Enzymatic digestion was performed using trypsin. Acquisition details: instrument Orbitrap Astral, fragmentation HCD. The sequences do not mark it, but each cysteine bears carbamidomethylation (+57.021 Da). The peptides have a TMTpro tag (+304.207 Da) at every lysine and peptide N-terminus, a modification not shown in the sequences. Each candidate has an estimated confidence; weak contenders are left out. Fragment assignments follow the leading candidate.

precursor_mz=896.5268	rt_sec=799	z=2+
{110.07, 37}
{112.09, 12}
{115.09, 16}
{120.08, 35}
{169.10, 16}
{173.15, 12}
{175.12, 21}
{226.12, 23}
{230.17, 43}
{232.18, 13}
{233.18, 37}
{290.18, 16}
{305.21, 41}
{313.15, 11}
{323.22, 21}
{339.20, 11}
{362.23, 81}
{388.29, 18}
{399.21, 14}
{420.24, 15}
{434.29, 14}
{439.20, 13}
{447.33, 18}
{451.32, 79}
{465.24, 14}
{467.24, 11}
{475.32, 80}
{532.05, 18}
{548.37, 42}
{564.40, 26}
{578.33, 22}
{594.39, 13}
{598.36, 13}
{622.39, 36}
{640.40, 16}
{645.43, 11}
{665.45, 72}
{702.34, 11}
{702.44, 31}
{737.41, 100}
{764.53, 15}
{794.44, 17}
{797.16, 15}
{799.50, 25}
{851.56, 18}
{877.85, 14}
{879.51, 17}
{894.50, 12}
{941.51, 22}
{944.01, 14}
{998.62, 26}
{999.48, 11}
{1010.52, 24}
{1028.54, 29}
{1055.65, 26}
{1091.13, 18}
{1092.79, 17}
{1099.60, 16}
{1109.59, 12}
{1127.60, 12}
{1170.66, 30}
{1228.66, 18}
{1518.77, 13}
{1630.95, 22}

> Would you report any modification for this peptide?
Yes. On the peptide: deamidation on N4.

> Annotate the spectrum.
y1 +K	451.32
y2 +L	564.40
y3 +T	665.45
y4 +V	764.53
y5 +S	851.56
y6 +F	998.62
y7 +G	1055.65
y8 +N(+0.98)	1170.66
b1 +G	362.23
b2 +I	475.32
b3 +F	622.39
b4 +N(+0.98)	737.41
b5 +G	794.44
b6 +F	941.51
b7 +S	1028.54
b8 +V	1127.60
b9 +T	1228.66
y1-17	434.29
b7-18	1010.52
b8-18	1109.59
a2	447.33
a3	594.39
immonium F	120.08
cleaved tag	305.21

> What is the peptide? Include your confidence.
GIFN(+0.98)GFSVTLK
How sure: almost certain
Alternatives: nothing close

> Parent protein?
Solute carrier family 25 member 3 (SLC25A3, Q00325), residues 102 to 112.

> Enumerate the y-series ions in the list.
y1, y2, y3, y4, y5, y6, y7 and y8.

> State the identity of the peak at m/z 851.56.
The peak at m/z 851.56 is y5: the last 5 residues (SVTLK), charge 1+.

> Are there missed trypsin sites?
There are none.